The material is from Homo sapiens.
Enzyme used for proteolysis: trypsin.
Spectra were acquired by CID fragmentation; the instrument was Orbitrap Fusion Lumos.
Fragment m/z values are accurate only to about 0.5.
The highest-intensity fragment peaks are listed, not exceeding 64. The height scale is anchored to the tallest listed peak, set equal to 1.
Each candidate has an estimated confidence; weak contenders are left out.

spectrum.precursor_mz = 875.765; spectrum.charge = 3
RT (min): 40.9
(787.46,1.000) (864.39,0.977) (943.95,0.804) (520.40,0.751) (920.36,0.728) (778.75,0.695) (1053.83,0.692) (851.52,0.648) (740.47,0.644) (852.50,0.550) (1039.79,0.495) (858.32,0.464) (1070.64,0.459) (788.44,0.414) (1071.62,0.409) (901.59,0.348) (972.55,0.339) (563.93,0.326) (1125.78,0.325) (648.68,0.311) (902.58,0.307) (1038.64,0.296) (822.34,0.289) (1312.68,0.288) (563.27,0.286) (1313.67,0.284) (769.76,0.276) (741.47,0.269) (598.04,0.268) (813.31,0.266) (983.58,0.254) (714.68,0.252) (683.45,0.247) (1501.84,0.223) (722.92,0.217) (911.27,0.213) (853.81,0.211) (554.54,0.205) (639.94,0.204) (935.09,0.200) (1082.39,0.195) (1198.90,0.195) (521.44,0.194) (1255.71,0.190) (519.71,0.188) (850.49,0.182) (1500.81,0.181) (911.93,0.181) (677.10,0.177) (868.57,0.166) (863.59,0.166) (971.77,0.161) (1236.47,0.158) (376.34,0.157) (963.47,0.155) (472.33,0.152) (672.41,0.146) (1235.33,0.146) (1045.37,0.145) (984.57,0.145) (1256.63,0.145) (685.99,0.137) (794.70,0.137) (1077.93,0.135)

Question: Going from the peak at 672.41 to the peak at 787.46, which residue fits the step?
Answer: Gap of 115.05 observed, consistent with residue mass 115.03 for aspartate (D).

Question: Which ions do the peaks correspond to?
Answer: y1 +K(tmt) 376.34; y3 +GS 520.40; y4 +Y 683.45; y5 +G 740.47; y6 +Q 868.57; y7 +D 983.58; y8 +S 1070.64; y10 +GQ 1255.71; y11 +G 1312.68; y13 +ST 1500.81; y14^2 +S 794.70; y16^2 +NH 920.36; y19^2 +SID 1077.93; b2 +(tmt)-LE 472.33; b4 +SI 672.41; b5 +D 787.46; b6 +N 901.59; b7 +H 1038.64; b8^2 +S 563.27; b11^2 +STG 685.99; b12^2 +G 714.68; b13^2 +Q 778.75; b14^2 +S 822.34; b18^2 1053.83; b19^2 +G 1082.39; b20^2 +S 1125.78; y6-H2O 850.49; y6-NH3 851.52; b11-H2O^2 677.10; y3 isotope 521.44; y5 isotope 741.47; b5 isotope 788.44; y7 isotope 984.57; y10 isotope 1256.63

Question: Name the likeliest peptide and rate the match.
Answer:
#1 (tmt)-LESIDNHSSTGGQSDQGYGSK(tmt)	almost certain, 99%

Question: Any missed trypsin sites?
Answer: It has none.

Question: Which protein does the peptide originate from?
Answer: Isoform 2 of DENN domain-containing protein 4C (DENND4C, Q5VZ89-7), residues 951 to 971.

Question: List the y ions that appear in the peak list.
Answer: y1, y3, y4, y5, y6, y7, y8, y10, y11, y13, y14, y16 and y19.

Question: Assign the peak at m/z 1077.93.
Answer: The m/z 1077.93 peak is y19^2, meaning the last 19 residues (SIDNHSSTGGQSDQGYGSK), charge 2+.